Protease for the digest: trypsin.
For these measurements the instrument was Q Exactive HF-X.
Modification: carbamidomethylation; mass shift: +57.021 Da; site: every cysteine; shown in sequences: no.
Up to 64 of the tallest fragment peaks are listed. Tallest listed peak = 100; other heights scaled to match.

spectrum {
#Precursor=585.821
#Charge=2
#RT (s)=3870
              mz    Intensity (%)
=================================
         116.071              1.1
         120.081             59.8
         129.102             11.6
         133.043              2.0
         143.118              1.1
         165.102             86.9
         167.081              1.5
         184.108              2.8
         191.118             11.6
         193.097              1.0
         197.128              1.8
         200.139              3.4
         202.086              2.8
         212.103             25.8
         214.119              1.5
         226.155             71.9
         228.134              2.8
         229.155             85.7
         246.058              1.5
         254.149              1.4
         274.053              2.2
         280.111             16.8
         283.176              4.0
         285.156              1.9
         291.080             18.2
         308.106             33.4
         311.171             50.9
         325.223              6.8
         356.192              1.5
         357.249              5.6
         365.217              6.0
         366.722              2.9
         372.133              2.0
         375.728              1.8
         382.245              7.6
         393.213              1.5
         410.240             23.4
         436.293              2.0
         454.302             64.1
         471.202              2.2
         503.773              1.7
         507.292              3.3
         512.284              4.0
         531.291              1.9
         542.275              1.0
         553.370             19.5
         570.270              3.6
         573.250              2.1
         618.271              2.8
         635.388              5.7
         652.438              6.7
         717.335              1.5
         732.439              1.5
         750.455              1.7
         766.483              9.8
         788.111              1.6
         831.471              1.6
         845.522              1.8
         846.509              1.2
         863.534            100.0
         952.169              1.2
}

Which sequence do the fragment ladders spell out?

A neutral mass of 1169.627 Da follows from the precursor at m/z 585.821 with charge 2+.

y series | from C-terminus | start H2O + H+ (19.018):
y2 229.155: +210.137 = a gap, perhaps L/I + P
y3 357.249: +128.094 = K
y4 454.302: +97.053 = P
y5 553.370: +99.068 = V
y6 652.438: +99.068 = V
y7 766.483: +114.045 = N
y8 863.534: +97.051 = P
Final y -> MH+: 307.10 = a gap, perhaps C(+57.02) + F

From the N-terminus, the b series, with one proton (1.007) as its origin:
b2 308.106: +307.099 = a gap, perhaps C(+57.02) + F
b? 618.271: +310.165 = a gap (residues unknown)
b? 717.335: +99.064 = V

Result: [gap 307.099]PNVVPK[gap 210.137], incomplete where a mass is shown.

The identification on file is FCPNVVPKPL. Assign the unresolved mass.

- FC(cam): calculated 307.099, observed 307.099
- PL: calculated 210.137, observed 210.137
Calculated mass 1169.627 Da; observed 1169.627 Da.

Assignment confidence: 0.99
Ions assigned: 229.155 (y2), 357.249 (y3), 454.302 (y4), 553.370 (y5), 652.438 (y6), 766.483 (y7), 863.534 (y8), 512.284 (y9 2+), 308.106 (b2), 618.271 (b5), 717.335 (b6), 436.293 (y4-H2O), 846.509 (y8-NH3), 503.773 (y9-NH3 2+), 280.111 (a2), 184.108 (int(PN-CO)), 197.128 (int(VP)), 212.103 (int(PN)), 214.119 (int(NV)), 226.155 (int(PK)), 311.171 (int(PNV)), 325.223 (int(VPK)), 372.133 (int(CPN)), 410.240 (int(PNVV)), 471.202 (int(CPNV)), 507.292 (int(PNVVP)), 635.388 (int(PNVVPK)), 120.081 (imm. F), 133.043 (imm. C(cam))